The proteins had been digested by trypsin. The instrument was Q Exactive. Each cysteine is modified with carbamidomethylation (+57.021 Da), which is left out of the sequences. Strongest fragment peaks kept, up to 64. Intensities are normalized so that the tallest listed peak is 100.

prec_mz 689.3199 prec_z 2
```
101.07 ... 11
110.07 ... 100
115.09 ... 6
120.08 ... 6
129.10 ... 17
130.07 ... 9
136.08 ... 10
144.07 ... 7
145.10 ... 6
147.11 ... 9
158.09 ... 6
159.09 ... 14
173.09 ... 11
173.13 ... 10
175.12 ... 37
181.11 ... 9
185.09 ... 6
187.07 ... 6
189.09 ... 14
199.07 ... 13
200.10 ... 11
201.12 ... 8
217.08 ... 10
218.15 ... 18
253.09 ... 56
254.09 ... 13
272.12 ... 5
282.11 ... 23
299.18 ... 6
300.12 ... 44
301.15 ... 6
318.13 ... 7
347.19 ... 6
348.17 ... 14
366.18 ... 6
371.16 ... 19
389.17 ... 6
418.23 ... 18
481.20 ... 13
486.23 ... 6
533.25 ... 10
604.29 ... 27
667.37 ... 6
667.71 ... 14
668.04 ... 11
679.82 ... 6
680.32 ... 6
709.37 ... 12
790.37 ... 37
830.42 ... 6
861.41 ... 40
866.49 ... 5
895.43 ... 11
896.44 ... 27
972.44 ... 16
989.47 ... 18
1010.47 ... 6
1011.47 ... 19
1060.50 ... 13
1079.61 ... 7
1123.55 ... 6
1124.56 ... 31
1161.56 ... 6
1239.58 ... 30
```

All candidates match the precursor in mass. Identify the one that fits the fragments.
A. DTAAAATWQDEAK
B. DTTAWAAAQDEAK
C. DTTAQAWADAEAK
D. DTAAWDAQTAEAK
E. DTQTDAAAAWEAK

DTTAQAWADAEAK, choice C. Count the b and y ions that match: 5 for A, 9 for B, 14 for C, 6 for D and 5 for E.

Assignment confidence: 99%
Ions assigned: y1+ = 147.11; y2+ = 218.15; y3+ = 347.19; y4+ = 418.23; y5+ = 533.25; y6+ = 604.29; y7+ = 790.37; y8+ = 861.41; y9+ = 989.47; y10+ = 1060.50; y11+ = 1161.56; b2+ = 217.08; b3+ = 318.13; b4+ = 389.17; y1-H2O+ = 129.10; y2-NH3+ = 201.12; y9-NH3+ = 972.44; y9-H2O++ = 486.23; b2-H2O+ = 199.07; b3-H2O+ = 300.12; b4-H2O+ = 371.16; a2+ = 189.09; p-H2O++ = 680.32; internal-AEA = 272.12; internal-TAQ = 301.15; Q immonium = 101.07; W immonium = 159.09